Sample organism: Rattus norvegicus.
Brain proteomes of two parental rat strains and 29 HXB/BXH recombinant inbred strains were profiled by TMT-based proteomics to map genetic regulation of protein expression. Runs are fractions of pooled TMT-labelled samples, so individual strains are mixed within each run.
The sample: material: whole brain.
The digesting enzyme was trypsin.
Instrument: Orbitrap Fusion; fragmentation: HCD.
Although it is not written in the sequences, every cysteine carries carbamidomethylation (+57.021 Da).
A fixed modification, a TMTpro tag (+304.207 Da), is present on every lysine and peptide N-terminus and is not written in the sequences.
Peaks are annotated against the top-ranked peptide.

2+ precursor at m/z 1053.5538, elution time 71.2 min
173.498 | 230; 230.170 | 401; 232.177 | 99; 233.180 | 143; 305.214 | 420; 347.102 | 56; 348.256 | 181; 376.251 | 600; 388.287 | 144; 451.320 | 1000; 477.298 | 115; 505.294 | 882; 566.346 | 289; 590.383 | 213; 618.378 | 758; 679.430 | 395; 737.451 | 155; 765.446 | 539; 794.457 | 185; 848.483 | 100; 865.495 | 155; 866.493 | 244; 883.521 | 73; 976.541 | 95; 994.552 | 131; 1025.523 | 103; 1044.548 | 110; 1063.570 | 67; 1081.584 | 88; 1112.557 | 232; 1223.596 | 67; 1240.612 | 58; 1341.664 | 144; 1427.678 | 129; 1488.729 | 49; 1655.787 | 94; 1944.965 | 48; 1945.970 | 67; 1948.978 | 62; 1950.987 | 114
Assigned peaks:
451.320  y1 +K
566.346  y2 +D
679.430  y3 +L
794.457  y4 +D
865.495  y5 +A
1025.523  y6 +C
1112.557  y7 +S
1240.612  y8 +Q
1341.664  y9 +T
1488.729  y10 +F
376.251  b1 +A
505.294  b2 +E
618.378  b3 +L
765.446  b4 +F
866.493  b5 +T
994.552  b6 +Q
1081.584  b7 +S
1427.678  b10 +CAD
1655.787  b12 +LD
848.483  b5-H2O
976.541  b6-H2O
1063.570  b7-H2O
1223.596  b8-H2O
348.256  a1
477.298  a2
590.383  a3
737.451  a4
1044.548  precursor-H2O++
347.102  internal-CAD
305.214  cleaved tag
Sequence: AELFTQSCADLDK [0.99]
Modifications: only the fixed ones; Calculated monoisotopic mass: 2105.0960 Da; Matched intensity: 85%; Bonds covered: 12 of 12; Protein match: Spectrin beta chain (Sptbn1, A6JQC5); Residues: 1382-1394; Protein's organism: Rattus norvegicus; Observed mass: 2105.093 Da